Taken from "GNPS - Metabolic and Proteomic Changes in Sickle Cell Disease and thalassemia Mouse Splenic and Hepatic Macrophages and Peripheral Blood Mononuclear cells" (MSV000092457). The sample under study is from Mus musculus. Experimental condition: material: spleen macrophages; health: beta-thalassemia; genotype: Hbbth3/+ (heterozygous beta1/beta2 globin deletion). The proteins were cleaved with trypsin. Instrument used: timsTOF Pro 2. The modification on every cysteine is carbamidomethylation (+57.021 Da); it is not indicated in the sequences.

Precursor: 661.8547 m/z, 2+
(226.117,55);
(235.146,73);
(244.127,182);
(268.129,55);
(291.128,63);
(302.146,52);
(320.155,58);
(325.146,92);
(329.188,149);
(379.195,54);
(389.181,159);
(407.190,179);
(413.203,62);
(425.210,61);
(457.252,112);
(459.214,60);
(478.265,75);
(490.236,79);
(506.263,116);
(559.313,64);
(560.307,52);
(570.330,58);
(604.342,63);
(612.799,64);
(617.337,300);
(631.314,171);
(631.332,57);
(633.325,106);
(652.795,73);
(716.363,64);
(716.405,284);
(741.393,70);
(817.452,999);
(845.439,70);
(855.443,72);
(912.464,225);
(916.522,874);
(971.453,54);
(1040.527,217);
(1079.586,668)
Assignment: DKYVTVQNTVR, probability 0.99
Monoisotopic mass: 1321.6990 Da
Share of listed intensity explained: 63%
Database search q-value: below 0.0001
Observed mass: 1321.695 Da
Residues the ladder does not order: Q7-R11
Ion assignments:
m/z 226.12: b2-H2O
m/z 244.13: b2
m/z 379.20: a3
m/z 389.18: b3-H2O
m/z 407.19: b3
m/z 478.27: a4
m/z 506.26: b4
m/z 604.34: y10++
m/z 617.34: y5
m/z 716.41: y6
m/z 817.45: y7
m/z 916.52: y8
m/z 1079.59: y9
Probable co-eluting peptide: GNLGAGNGNLQGPR, charge 2, m/z 662.84; its peaks: y4 457.25, y8 855.44, y9 912.46, y11 1040.53